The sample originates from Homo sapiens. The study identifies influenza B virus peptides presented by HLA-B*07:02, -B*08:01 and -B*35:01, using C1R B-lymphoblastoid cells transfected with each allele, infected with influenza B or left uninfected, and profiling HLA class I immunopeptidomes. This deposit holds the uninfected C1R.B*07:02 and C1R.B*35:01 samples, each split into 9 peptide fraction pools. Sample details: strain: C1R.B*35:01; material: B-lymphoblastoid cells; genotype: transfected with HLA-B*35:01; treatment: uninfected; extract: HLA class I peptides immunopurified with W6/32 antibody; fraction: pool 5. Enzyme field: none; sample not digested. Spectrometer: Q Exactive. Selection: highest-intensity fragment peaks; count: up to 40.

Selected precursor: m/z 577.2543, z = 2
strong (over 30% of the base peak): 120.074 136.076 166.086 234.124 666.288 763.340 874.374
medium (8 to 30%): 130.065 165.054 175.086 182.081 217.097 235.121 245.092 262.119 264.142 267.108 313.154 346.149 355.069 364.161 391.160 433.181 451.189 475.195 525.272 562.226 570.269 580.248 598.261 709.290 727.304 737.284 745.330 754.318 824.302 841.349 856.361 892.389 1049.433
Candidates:
1. NFEPHESFF | 99%
Modified residues: none
Monoisotopic mass: 1152.4876 Da
Matched intensity: 57%
Bonds covered: 6 of 8
Protein: Protein zer-1 homolog (ZER1, Q7Z7L7)
Position in protein: 63-71
Observed mass: 1152.494 Da
Peak identities: y1 166.086, y2 313.154, y5 666.288, y6 763.340, y7 892.389, b2 262.119, b3 391.160, b6 754.318, b7 841.349, y6-H2O 745.330, y7-H2O 874.374, b2-NH3 245.092, b6-NH3 737.284, a2 234.124, internal PH 235.121, internal HE 267.108, internal EPH-H2O 346.149, internal EPH 364.161, internal PHESF 598.261